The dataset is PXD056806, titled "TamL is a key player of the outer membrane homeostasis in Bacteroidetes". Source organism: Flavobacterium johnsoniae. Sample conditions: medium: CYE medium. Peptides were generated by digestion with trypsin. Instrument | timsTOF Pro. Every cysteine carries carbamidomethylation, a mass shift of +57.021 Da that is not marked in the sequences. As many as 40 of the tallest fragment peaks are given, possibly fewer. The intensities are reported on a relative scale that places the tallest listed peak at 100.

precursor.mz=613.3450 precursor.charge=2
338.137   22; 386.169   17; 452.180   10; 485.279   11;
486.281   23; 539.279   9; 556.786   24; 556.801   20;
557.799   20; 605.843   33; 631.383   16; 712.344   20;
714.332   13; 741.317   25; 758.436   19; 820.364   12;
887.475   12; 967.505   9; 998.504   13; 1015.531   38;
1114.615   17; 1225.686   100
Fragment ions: 386.17 = int(QEQ); 556.80 = y(9)^2; 758.44 = y(6); 887.48 = y(7); 998.50 = y(8)-NH3; 1015.53 = y(8); 1225.69 = precursor
Peptide: LPQEQQELLK [probable]
Mods: none
Formula: C54H92N14O18
Mass error: +3.3 ppm
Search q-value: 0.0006
From protein: non-specific protein-tyrosine kinase (wzc, A5FN22)
Species: Flavobacterium johnsoniae
Order not shown by the fragments: Q5-K10